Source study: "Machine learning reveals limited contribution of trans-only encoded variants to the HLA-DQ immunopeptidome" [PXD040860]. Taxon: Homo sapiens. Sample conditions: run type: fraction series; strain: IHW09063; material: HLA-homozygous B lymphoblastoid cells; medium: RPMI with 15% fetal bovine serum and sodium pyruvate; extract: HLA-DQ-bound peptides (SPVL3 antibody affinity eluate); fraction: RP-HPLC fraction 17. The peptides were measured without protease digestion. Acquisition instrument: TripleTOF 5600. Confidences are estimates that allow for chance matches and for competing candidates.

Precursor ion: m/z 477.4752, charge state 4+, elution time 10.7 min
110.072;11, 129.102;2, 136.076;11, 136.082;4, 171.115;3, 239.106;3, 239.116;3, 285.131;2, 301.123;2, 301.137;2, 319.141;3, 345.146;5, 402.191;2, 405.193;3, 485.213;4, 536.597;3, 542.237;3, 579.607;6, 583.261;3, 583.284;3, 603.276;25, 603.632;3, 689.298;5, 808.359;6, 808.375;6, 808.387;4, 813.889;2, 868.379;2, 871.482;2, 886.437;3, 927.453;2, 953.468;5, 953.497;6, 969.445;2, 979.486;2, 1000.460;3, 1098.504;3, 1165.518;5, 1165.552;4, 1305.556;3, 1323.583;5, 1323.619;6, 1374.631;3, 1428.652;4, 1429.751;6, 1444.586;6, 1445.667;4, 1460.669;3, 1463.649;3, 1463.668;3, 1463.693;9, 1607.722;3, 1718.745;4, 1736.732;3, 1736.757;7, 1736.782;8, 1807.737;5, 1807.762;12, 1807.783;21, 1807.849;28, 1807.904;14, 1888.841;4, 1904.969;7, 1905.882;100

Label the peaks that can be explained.
603.276 -> y15+++, 1807.783 -> y15, 110.072 -> immonium H, 136.076 -> immonium Y, 1736.757 -> y14, 808.359 -> y6, 579.607 -> y14+++, 345.146 -> y2, 1165.518 -> y9, 1323.583 -> y11, 485.213 -> int(AEFH), 1718.745 -> y14-H2O, 1607.722 -> y13, 171.115 -> b2, 1460.669 -> y12, 1305.556 -> y11-H2O, 536.597 -> y13+++, 583.261 -> y4

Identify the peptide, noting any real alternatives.
VAEFHGTKDNPQTHYY
Confidence in the match: 99%
Not ruled out: nothing close

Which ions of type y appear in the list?
y2, y4, y6, y9, y11, y12, y13, y14 and y15.

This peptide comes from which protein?
Serotransferrin (TF, Q29443, Bos taurus), residues 99 to 114.